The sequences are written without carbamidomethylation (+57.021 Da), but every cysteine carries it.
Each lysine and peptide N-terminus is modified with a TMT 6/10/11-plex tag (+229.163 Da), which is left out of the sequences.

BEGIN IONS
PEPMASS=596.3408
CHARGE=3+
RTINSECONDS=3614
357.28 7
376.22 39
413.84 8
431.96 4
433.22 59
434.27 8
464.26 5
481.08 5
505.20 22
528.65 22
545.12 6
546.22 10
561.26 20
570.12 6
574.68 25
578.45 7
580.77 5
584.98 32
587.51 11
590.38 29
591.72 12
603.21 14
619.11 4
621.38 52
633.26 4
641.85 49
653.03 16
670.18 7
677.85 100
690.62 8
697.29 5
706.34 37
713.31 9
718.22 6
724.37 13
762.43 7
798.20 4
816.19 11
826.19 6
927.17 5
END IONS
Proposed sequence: QQQALEEQGLGK
How sure: 0.90
Other possibilities: FLEIHGENIEK - 0.05
The fragments do not clearly separate these candidates.
Share of listed intensity explained: 58%
Measured neutral mass: 1786.001 Da
Order not shown by the fragments: Q1-Q3, A4-L5
Ions assigned, assuming the first: 677.85 b10^2+ | 433.22 y2 | 621.38 b9^2+ | 376.22 y1 | 706.34 b11^2+ | 590.38 precursor-18^3+ | 528.65 b7^2+ | 603.21 y4 | 587.51 y9^2+ | 546.22 y3 | 713.31 y5-18 | 434.27 y2 isotope | 464.26 b6^2+ | 697.29 b11-18^2+ | 798.20 b5

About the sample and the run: Organism of origin: Mus musculus. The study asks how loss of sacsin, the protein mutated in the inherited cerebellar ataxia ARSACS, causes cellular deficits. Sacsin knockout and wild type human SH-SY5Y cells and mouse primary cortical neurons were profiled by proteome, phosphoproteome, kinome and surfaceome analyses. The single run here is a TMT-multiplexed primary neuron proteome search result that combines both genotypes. Protein cleavage by trypsin. The experiment used CID for fragmentation. Fragment tolerance: 0.5 m/z.